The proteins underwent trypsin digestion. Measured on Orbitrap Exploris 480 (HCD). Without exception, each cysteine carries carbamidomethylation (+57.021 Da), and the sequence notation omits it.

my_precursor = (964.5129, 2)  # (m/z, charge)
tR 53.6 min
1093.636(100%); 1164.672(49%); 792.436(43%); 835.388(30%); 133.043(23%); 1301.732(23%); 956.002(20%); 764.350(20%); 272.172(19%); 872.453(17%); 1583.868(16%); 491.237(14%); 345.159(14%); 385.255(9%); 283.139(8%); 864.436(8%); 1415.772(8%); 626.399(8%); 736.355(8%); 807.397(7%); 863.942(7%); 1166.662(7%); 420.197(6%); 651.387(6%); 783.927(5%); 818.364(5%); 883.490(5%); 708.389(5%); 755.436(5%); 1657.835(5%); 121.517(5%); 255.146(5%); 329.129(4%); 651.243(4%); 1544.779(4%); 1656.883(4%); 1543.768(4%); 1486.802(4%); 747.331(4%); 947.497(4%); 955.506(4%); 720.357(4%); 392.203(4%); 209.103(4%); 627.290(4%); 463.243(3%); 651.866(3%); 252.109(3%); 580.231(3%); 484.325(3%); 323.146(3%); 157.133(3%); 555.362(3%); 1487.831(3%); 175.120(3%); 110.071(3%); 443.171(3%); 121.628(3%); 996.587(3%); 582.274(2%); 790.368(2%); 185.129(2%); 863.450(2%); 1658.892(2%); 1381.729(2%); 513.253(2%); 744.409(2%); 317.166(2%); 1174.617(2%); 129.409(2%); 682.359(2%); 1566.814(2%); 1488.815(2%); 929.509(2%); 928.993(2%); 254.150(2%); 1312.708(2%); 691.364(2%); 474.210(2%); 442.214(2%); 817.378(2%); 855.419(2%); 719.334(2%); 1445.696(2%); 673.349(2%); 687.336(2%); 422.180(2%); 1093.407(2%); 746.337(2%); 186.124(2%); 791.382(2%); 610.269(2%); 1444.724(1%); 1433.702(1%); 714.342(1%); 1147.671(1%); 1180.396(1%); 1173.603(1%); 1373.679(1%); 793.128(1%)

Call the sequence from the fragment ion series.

The precursor's neutral mass is 1927.011 Da, given m/z 964.5129 and charge 2+.

We read the y series from the C-terminus, starting from water plus a proton (19.018):
y1 175.120: +156.102 = R
y2 272.172: +97.052 = P
y3 385.255: +113.083 = L/I
y4 484.325: +99.070 = V
y5 555.362: +71.037 = A
y6 626.399: +71.037 = A
y7 755.436: +129.037 = E
y8 883.490: +128.054 = Q
y9 996.587: +113.097 = L/I
y10 1093.636: +97.049 = P
y11 1164.672: +71.036 = A
y12 1301.732: +137.060 = H
y13 1415.772: +114.040 = N
y14 1486.802: +71.030 = A
y15 1583.868: +97.066 = P
Delta mass, final y ion to intact peptide (MH+): 344.15 = an open gap

b-ion series, N-terminus onward, starting at 1.007 (a proton):
b2 185.129: +184.122 = possibly A + L/I
b3 345.159: +160.030 = C(+57.02)
b4 442.214: +97.055 = P
b5 513.253: +71.039 = A
b6 627.290: +114.037 = N
b7 764.350: +137.060 = H
b8 835.388: +71.038 = A
b? 1373.679: +538.291 = an open gap
b? 1543.768: +170.089 = possibly A + V, or G + L/I
(MH+ - H2O) less the final b ion: 366.24 = an open gap

Reading, N- to C-terminus: <gap 184.122>CPANHAPLQEAAVLPR (unresolved stretches are given as masses). Any L could be I.

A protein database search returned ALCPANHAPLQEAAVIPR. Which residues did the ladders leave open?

184.122: AL, 184.121 by calculation
The whole peptide comes to 1927.010 Da, against 1927.011 measured.

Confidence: 0.99
Assigned peaks:
110.071  immonium H
133.043  immonium C(cam)
157.133  a2
175.120  y1
185.129  b2
209.103  int. HA
252.109  int. NH
255.146  y2-NH3
272.172  y2
283.139  int. PAN
317.166  a3
323.146  int. ANH
329.129  int. CPA
345.159  b3
385.255  y3
420.197  int. PANH
442.214  b4
443.171  int. CPAN
484.325  y4
491.237  int. PANHA
513.253  b5
555.362  y5
610.269  b6-NH3
626.399  y6
627.290  b6
687.336  b13(2+)
708.389  y13(2+)
714.342  b14-NH3(2+)
736.355  a7
746.337  b7-H2O
747.331  b7-NH3
755.436  y7
764.350  b7
783.927  y15-NH3(2+)
792.436  y15(2+)
807.397  a8
817.378  b8-H2O
818.364  b8-NH3
835.388  b8
863.450  y16-H2O(2+)
863.942  y16-NH3(2+)
872.453  y16(2+)
883.490  y8
928.993  y17(2+)
955.506  precursor-H2O(2+)
956.002  precursor-NH3(2+)
996.587  y9
1093.636  y10
1164.672  y11
1301.732  y12
1373.679  b13
1415.772  y13
1486.802  y14
1543.768  b15
1544.779  b15 isotope
1583.868  y15